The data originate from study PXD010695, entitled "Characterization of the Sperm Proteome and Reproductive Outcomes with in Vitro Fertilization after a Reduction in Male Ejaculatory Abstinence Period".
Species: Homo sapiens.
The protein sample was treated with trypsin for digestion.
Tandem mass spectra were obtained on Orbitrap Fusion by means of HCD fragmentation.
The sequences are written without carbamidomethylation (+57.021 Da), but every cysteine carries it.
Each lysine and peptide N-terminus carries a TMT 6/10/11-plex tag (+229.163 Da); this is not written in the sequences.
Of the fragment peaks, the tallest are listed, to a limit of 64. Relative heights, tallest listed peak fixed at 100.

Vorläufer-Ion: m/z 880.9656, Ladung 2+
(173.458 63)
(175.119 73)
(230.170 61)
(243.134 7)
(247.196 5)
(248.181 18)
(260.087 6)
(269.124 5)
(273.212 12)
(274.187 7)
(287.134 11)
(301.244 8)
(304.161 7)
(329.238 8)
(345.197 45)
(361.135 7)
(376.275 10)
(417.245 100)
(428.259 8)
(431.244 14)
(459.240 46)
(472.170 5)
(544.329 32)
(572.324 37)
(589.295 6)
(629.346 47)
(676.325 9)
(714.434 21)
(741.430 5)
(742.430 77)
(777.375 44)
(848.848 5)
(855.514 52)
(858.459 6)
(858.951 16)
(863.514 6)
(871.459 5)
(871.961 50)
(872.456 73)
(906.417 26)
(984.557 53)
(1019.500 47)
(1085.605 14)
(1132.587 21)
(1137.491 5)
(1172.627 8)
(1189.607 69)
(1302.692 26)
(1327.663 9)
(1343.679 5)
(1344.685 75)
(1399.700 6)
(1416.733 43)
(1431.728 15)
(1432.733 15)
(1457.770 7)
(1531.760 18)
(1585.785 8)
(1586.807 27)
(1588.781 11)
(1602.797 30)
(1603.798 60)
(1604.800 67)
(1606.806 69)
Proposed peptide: DNLGIIETSGDIER
Certainty: 0.99
Modified residues: only the fixed ones; Molecular formula: C71[13C]4H126N19[15N]O28; Calculated monoisotopic mass: 1759.9155 Da; Share of listed intensity explained: 72%; Precursor neutral mass: 1759.917 Da
Peaks accounted for: y3 at 417.245 | b5 at 742.430 | b11 at 1344.685 | prec-NH3^2+ at 872.456 | y1 at 175.119 | y11 at 1189.607 | intact tag at 230.170 | b7 at 984.557 | b6 at 855.514 | prec-H2O^2+ at 871.961 | b4 at 629.346 | y9 at 1019.500 | b2 at 459.240 | b1 at 345.197 | y7 at 777.375 | y13 at 1416.733 | b3 at 572.324 | a3 at 544.329 | b13 at 1586.807 | y12 at 1302.692 | y8 at 906.417 | a5 at 714.434 | y10 at 1132.587 | b8 at 1085.605 | a2 at 431.244 | y2-NH3 at 287.134 | y6 at 676.325 | b11-NH3 at 1327.663 | b9 at 1172.627 | b12 at 1457.770 | y2 at 304.161 | int(TSGD) at 361.135 | int(IE) at 243.134 | y5 at 589.295 | y13-NH3 at 1399.700 | int(SGD) at 260.087